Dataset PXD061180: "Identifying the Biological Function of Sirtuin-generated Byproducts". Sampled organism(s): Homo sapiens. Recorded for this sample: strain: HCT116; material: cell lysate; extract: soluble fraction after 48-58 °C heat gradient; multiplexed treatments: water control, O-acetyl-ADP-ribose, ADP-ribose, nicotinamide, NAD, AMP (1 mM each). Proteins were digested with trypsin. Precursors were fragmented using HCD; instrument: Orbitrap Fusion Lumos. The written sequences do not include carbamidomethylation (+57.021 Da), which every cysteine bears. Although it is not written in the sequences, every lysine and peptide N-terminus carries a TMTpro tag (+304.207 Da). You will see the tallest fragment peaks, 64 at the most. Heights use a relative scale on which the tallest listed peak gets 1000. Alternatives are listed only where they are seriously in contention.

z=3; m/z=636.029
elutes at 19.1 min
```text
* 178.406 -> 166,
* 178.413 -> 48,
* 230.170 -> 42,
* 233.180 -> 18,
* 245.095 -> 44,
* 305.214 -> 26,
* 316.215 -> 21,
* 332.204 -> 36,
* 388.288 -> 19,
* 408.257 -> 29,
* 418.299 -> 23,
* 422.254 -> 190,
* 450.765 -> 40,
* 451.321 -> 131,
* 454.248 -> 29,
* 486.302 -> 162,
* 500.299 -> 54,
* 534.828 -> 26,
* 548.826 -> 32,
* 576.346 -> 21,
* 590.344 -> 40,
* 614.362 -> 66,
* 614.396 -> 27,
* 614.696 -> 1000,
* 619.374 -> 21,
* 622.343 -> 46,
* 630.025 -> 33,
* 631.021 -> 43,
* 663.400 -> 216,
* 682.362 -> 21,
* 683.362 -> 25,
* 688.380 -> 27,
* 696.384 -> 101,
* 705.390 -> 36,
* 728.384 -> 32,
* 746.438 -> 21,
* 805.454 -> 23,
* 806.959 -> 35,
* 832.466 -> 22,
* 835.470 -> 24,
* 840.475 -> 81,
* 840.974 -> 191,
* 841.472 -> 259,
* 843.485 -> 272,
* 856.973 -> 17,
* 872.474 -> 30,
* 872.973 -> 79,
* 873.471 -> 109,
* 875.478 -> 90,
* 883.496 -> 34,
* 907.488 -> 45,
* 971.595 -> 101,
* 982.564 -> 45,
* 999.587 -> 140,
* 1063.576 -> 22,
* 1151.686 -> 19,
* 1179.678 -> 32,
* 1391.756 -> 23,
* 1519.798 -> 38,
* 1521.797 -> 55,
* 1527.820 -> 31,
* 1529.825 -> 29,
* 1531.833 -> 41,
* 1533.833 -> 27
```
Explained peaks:
y1 451.321
y3 663.400
y3(2+) 332.204
y5 907.488
y5(2+) 454.248
y7 1063.576
b1 418.299
b3(2+) 316.215
b5(2+) 422.254
b6(2+) 450.765
b7 999.587
b7(2+) 500.299
b8(2+) 548.826
b9(2+) 622.343
b11(2+) 728.384
y4-CH4SO 746.438
y5-CH4SO 843.485
b3-NH3 614.396
b6-NH3 883.496
b7-NH3 982.564
b9-CH4SO 1179.678
b11-CH4SO 1391.756
a7 971.595
parent-CH4SO(3+) 614.696
parent-H2O(3+) 630.025
cleaved tag 305.214
Putative peptide: LGRPDGVPM(ox)PDK (almost certain)
Modifications: oxidation on M9; Theoretical neutral mass: 1905.0639 Da; Backbone bonds with an ion: 8 of 11; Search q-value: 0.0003; Observed mass: 1905.065 Da; Peptide ends: one end was not made by the enzyme; Residues whose order the peaks leave open: G2-R3, P4-D5, P10-D11